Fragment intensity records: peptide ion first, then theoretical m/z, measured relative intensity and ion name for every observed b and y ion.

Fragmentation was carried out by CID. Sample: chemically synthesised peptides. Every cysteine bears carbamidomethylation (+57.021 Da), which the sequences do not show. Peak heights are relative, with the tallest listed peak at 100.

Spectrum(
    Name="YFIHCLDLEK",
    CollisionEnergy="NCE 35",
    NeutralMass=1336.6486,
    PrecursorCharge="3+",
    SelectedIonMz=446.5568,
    m_z=[138.581,252.637,309.179,311.139,424.223,475.215,504.266,514.266,531.758,561.282,596.279,617.350,721.313,777.381,834.397,914.440,949.424,1027.524,1062.508,1174.593],
    i=[1,1,1,24,1,3,10,100,1,3,1,5,1,17,1,2,1,1,1,1],
    annotation=["y2++","y4++","y5++","b2","b3","b7++","y4","y8++","b8++","b4","b9++","y5","b5","y6","b6","y7","b7","y8","b8","y9"]
)

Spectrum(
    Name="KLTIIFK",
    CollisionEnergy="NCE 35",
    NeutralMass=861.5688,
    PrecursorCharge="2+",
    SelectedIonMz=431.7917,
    m_z=[147.113,242.186,285.205,294.181,311.202,343.234,358.739,367.744,407.265,456.318,520.349,569.402,621.397,716.471,734.481],
    i=[9,8,1,24,1,3,6,2,12,4,10,15,94,26,100],
    annotation=["y1","b2","b5++","y2","y5++","b3","b6++","y6++","y3","b4","y4","b5","y5","b6","y6"]
)

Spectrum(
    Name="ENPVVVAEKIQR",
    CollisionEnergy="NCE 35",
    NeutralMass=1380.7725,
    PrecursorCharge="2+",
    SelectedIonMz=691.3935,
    m_z=[244.093,303.178,341.146,372.722,416.262,422.256,440.214,471.790,521.324,539.282,540.308,544.357,569.851,604.338,626.872,638.351,673.399,709.388,744.436,838.430,843.505,942.573,966.525,1041.641,1079.609,1138.694,1207.668,1252.737],
    i=[3,3,2,1,10,12,6,6,8,8,2,14,100,1,11,8,22,3,37,5,51,32,1,4,2,8,2,1],
    annotation=["b2","y2","b3","y6++","y3","y7++","b4","y8++","y9++","b5","b10++","y4","y10++","b11++","y11++","b6","y5","b7","y6","b8","y7","y8","b9","y9","b10","y10","b11","y11"]
)

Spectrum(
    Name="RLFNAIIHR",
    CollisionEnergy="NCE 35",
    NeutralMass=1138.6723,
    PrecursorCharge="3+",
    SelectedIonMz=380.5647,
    m_z=[156.593,175.119,209.134,213.135,266.156,269.677,301.674,305.195,312.178,358.216,362.217,414.758,417.261,425.262,483.288,492.293,531.304,538.346,602.341,609.383,715.425,828.509],
    i=[2,4,1,9,3,13,13,3,24,9,3,1,4,100,5,1,17,14,62,2,11,1],
    annotation=["y2++","y1","b3++","y3++","b4++","y4++","b5++","y5++","y2","b6++","y6++","b7++","b3","y3","b8++","y8++","b4","y4","b5","y5","b6","b7"]
)

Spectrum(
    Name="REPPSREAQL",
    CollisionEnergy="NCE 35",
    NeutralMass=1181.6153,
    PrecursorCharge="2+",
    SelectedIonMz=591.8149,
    m_z=[260.160,284.148,286.151,308.674,331.198,352.190,362.198,383.204,400.717,426.720,449.243,462.238,480.257,513.764,526.268,567.289,616.341,703.373,723.390,800.426,852.432,897.479,923.469,1026.521],
    i=[1,1,44,1,1,1,7,2,1,16,14,8,1,1,40,5,1,3,1,4,1,100,2,12],
    annotation=["y2","b5++","b2","y5++","y3","y6++","b6++","b3","y7++","b7++","y8++","b8++","b4","y9++","b9++","b5","y5","y6","b6","y7","b7","y8","b8","y9"]
)